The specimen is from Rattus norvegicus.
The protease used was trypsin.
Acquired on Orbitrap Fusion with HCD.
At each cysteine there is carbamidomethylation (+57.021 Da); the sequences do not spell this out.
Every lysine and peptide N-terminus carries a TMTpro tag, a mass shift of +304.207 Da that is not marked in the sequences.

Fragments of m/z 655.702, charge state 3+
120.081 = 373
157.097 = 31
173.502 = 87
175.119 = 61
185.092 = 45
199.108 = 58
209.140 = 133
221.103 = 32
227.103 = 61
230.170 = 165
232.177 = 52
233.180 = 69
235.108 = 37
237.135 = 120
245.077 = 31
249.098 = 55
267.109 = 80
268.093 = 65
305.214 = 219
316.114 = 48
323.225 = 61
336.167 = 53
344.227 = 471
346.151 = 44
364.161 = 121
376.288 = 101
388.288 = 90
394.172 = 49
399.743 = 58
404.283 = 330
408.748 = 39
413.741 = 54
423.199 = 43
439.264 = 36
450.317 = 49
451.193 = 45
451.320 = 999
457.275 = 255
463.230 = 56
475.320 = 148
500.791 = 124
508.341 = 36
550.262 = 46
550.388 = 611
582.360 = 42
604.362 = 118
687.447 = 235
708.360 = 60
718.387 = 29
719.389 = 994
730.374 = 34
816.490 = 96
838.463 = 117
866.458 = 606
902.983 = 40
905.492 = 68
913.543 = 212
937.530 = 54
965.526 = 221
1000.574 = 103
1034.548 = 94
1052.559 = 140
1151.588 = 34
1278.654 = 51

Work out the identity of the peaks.
451.320 [y1 +K], 550.388 [y2 +V], 687.447 [y3 +H], 344.227 [y3++], 816.490 [y4 +E], 408.748 [y4++], 913.543 [y5 +P], 457.275 [y5++], 1000.574 [y6 +S], 500.791 [y6++], 404.283 [b1 +V], 475.320 [b2 +A], 604.362 [b3 +E], 719.389 [b4 +D], 866.458 [b5 +F], 965.526 [b6 +V], 1052.559 [b7 +S], 1278.654 [b9 +PE], 708.360 [b10++ +H], 399.743 [y4-H2O++], 1034.548 [b7-H2O], 376.288 [a1], 838.463 [a5], 937.530 [a6], 157.097 [SP-CO internal], 185.092 [SP internal], 199.108 [PE-CO internal], 209.140 [HV-CO internal], 227.103 [PE internal], 237.135 [HV internal], 245.077 [ED internal], 249.098 [EH-H2O internal], 267.109 [EH internal], 316.114 [AED internal], 346.151 [PEH-H2O internal], 364.161 [PEH internal], 451.193 [SPEH internal], 463.230 [PEHV internal], 120.081 [immonium F], 305.214 [cleaved tag]

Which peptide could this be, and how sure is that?
VAEDFVSPEHVK [0.99]